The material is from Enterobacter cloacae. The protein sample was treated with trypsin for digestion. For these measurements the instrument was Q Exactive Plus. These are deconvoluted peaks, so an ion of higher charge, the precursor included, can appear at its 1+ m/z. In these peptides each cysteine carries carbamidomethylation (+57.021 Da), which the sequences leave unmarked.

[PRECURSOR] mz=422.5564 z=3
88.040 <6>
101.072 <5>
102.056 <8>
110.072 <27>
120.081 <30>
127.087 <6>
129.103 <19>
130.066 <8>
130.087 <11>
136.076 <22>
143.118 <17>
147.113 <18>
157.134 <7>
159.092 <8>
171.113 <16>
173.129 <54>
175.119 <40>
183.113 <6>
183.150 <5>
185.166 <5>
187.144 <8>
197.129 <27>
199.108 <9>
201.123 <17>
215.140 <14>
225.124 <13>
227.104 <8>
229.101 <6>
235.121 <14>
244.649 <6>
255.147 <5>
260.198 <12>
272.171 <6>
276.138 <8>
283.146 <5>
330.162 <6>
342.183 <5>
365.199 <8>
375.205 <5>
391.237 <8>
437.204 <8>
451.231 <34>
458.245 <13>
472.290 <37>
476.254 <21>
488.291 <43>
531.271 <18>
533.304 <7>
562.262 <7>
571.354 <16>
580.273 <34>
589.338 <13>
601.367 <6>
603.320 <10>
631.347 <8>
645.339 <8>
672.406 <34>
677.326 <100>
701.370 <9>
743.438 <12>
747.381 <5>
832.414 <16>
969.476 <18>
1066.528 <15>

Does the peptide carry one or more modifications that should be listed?
Modified: yes (oxidation on M1).

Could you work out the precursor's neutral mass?
Taking the proton mass 1.00728 off the m/z and then multiplying by 3 gives 1264.647 Da.

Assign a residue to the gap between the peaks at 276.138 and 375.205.
The match is valine (V): gap 99.067, residue mass 99.068.

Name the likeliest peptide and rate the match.
M(ox)KVTLPEFER (very high)

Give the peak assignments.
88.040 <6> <?>
101.072 <5> <?>
102.056 <8> <immonium E>
110.072 <27> <?>
120.081 <30> <immonium F>
127.087 <6> <?>
129.103 <19> <?>
130.066 <8> <?>
130.087 <11> <?>
136.076 <22> <?>
143.118 <17> <?>
147.113 <18> <?>
157.134 <7> <?>
159.092 <8> <?>
171.113 <16> <?>
173.129 <54> <?>
175.119 <40> <y1+>
183.113 <6> <?>
183.150 <5> <?>
185.166 <5> <?>
187.144 <8> <?>
197.129 <27> <?>
199.108 <9> <?>
201.123 <17> <?>
215.140 <14> <?>
225.124 <13> <?>
227.104 <8> <?>
229.101 <6> <?>
235.121 <14> <?>
244.649 <6> <?>
255.147 <5> <?>
260.198 <12> <?>
272.171 <6> <?>
276.138 <8> <b2+>
283.146 <5> <?>
330.162 <6> <y5-H2O++>
342.183 <5> <?>
365.199 <8> <?>
375.205 <5> <b3+>
391.237 <8> <?>
437.204 <8> <?>
451.231 <34> <y3+>
458.245 <13> <b4-H2O+>
472.290 <37> <?>
476.254 <21> <b4+>
488.291 <43> <?>
531.271 <18> <?>
533.304 <7> <?>
562.262 <7> <y4-H2O+>
571.354 <16> <?>
580.273 <34> <y4+>
589.338 <13> <b5+>
601.367 <6> <?>
603.320 <10> <?>
631.347 <8> <?>
645.339 <8> <?>
672.406 <34> <?>
677.326 <100> <y5+>
701.370 <9> <?>
743.438 <12> <?>
747.381 <5> <?>
832.414 <16> <?>
969.476 <18> <?>
1066.528 <15> <?>

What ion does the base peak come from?
Assignment for m/z 677.326: y5+, i.e. the last 5 residues (PEFER), charge 1+.

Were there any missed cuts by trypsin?
After K2; 1 in total.

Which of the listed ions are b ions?
b2, b3, b4 and b5.